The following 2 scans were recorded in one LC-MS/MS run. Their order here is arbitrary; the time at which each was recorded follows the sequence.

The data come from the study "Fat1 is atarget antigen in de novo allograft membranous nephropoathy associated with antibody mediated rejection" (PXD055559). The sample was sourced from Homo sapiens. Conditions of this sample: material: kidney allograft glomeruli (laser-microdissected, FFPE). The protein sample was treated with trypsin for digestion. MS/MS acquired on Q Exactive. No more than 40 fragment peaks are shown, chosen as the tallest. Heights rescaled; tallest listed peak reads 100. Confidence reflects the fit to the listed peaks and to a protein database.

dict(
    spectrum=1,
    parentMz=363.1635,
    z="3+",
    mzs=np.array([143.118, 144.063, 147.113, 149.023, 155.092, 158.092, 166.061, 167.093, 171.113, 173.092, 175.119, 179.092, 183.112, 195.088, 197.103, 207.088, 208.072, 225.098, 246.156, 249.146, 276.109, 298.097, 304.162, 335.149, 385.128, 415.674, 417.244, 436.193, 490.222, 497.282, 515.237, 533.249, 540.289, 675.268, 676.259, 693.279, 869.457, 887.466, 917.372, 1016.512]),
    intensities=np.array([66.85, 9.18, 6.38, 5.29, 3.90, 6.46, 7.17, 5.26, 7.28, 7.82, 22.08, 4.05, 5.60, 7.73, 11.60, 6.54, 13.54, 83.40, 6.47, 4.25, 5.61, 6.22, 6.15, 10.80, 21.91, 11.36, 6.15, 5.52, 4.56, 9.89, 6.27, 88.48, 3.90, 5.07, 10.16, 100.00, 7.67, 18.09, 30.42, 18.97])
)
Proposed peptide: GISHC[Carbamidomethyl]PTC[Carbamidomethyl]R
Confidence in the match: confident
Fragment assignments: 143.118 -> a2, 158.092 -> y1-NH3, 171.113 -> b2, 175.119 -> y1, 197.103 -> internal SH-CO, 207.088 -> internal SH-H2O, 225.098 -> internal SH, 298.097 -> internal HC[Carbamidomethyl], 335.149 -> y2, 385.128 -> internal SHC[Carbamidomethyl], 415.674 -> y6++, 436.193 -> y3, 515.237 -> y4-H2O, 533.249 -> y4, 675.268 -> y5-H2O, 676.259 -> y5-NH3, 693.279 -> y5, 917.372 -> y7
Recorded at 18.2 min

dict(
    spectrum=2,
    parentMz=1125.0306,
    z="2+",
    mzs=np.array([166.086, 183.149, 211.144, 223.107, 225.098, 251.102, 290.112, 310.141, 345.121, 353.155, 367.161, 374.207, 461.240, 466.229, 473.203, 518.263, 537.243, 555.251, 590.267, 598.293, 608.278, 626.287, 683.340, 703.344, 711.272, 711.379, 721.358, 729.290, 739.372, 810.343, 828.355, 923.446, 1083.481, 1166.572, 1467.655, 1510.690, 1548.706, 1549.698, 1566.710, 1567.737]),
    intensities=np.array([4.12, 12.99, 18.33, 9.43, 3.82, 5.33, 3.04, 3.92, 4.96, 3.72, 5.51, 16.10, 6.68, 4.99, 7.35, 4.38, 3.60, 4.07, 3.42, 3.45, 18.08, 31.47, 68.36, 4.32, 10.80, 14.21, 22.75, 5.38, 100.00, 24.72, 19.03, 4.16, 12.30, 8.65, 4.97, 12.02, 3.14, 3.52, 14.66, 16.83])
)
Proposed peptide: HSQTTAIPSC[Carbamidomethyl]PEGTVPLYSGF
Confidence in the match: confident
Fragment assignments: 166.086 -> y1, 183.149 -> internal IP-CO, 211.144 -> internal IP, 223.107 -> y2, 225.098 -> b2, 251.102 -> internal YS, 310.141 -> y3, 345.121 -> internal PSC[Carbamidomethyl], 353.155 -> b3, 374.207 -> internal PLY, 461.240 -> internal PLYS, 473.203 -> y4, 518.263 -> internal PLYSG, 537.243 -> b5-H2O, 555.251 -> b5, 598.293 -> a6, 608.278 -> b6-H2O, 626.287 -> b6, 683.340 -> y6, 711.379 -> a7, 721.358 -> b7-H2O, 739.372 -> b7, 923.446 -> b9, 1083.481 -> b10, 1166.572 -> y11, 1467.655 -> b14, 1510.690 -> y14, 1548.706 -> b15-H2O, 1549.698 -> b15-NH3, 1566.710 -> b15
Recorded at 88.5 min